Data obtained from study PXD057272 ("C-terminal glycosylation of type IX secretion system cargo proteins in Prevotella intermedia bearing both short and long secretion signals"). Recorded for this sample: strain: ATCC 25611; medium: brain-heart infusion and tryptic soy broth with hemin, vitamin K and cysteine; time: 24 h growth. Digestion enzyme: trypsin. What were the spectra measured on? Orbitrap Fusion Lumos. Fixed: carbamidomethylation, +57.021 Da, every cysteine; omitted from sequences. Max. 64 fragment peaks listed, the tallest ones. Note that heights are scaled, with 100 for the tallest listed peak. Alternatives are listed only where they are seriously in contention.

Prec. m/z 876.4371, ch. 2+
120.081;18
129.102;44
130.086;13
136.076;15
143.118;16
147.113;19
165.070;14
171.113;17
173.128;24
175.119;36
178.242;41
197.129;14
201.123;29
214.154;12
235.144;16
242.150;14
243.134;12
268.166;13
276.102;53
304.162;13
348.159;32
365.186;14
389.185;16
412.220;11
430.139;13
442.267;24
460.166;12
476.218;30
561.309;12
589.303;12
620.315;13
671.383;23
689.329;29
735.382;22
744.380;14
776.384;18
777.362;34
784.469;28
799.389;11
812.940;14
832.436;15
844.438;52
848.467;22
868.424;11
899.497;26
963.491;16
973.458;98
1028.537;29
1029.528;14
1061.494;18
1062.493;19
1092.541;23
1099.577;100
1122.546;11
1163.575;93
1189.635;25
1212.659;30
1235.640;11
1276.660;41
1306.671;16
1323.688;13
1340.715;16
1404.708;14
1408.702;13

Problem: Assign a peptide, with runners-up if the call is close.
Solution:
1. SLM[+15.9949]QIAEDLGM[+15.9949]KVER (confidence 99%)

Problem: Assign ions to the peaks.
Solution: a2 173.128 | y1 175.119 | b2 201.123 | y2 304.162 | b3 348.159 | LM[+15.9949]Q internal 389.185 | b4-CH4SO 412.220 | b4 476.218 | a5 561.309 | b5 589.303 | y6-CH4SO 671.383 | y6 735.382 | y13-CH4SO^2+ 744.380 | y13^2+ 776.384 | y7-CH4SO 784.469 | parent-CH4SO^2+ 844.438 | y7 848.467 | y8-CH4SO 899.497 | y8 963.491 | y9-CH4SO 1028.537 | y9 1092.541 | y10-CH4SO 1099.577 | y10 1163.575 | y11-CH4SO 1212.659 | y11 1276.660 | y12-CH4SO 1340.715 | y12 1404.708

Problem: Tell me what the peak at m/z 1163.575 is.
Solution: It is y10 at m/z 1163.575: the last 10 residues (AEDLGMKVER), charge 1+.

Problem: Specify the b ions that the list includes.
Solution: b2, b3, b4 and b5.

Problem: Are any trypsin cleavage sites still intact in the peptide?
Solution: Total missed: 1 (after K12).

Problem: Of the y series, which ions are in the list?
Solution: y1, y2, y6, y7, y8, y9, y10, y11, y12 and y13.